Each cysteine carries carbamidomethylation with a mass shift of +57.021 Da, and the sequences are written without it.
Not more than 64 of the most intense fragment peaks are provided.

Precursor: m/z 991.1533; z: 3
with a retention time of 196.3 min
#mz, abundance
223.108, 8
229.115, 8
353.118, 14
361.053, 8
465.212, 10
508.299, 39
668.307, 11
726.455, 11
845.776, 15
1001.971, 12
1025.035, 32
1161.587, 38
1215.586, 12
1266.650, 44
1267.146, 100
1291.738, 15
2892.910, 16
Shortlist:
1. (ac)-M(ox)YSPLCLTQDEFHPFIEALLPHVR (85%)
2. something unlisted (15%)
Formula: C136H203N33O38S2 | Mass error: -0.9 ppm | Observed mass: 2970.438 Da | Order not shown by the fragments: M1-Y2, P4-L5, C6-L7, T8-H13, P14-L20, P21-R24
Annotation: 508.299 (y4), 1291.738 (y11), 1025.035 (y17 2+), 1161.587 (y19 2+), 1266.650 (y21 2+), 353.118 (b2), 1267.146 (y21 2+ iso1)

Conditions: Sample species: Homo sapiens. Recorded for this sample: strain: OVCAR3; material: exosomes from cell culture; health: epithelial ovarian cancer; method: Q Exactive LC-MS/MS. For digestion, trypsin was used. MS/MS fragmentation: HCD.